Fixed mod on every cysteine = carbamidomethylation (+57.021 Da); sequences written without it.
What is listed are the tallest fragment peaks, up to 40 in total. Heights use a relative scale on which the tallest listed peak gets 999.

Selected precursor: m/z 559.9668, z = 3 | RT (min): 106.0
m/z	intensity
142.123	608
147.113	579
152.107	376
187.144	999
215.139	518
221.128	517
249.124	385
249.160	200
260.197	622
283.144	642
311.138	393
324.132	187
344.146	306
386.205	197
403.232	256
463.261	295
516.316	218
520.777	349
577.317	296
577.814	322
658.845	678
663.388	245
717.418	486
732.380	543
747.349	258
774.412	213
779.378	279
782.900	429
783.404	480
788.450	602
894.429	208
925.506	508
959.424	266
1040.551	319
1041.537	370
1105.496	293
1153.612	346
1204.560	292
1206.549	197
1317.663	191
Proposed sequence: LTFYLDHATEQVLK
Confidence in the match: confident, 99%
Mods: none
Elemental formula: C78H120N18O23
Precursor mass error: +0.7 ppm
Matched intensity: 68%
Bond coverage: 10 of 13
Protein match: Ribosome-binding factor A (rbfA, Q6MMS5)
Location: 94-107
Neutral mass: 1676.879 Da
Fragment matches: 147.113 y1, 187.144 a2, 215.139 b2, 221.128 internal-TF-CO, 249.124 internal-TF, 260.197 y2, 283.144 internal-FY-CO, 311.138 internal-FY, 324.132 internal-DHA, 463.261 y8²⁺, 520.777 y9²⁺, 577.317 y10²⁺, 577.814 y10²⁺ 13C, 658.845 y11²⁺, 717.418 y6, 732.380 y12²⁺, 782.900 y13²⁺, 783.404 y13²⁺ 13C, 788.450 y7, 925.506 y8, 1040.551 y9, 1153.612 y10

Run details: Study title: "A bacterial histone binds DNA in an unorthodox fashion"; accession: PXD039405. Sample details: organism: Bdellovibrio bacteriovorus; material: cells; extract: whole cell extract; method: Q Exactive, HCD, 120 min gradient. Proteolysis was carried out with trypsin. Peptides were fragmented with HCD.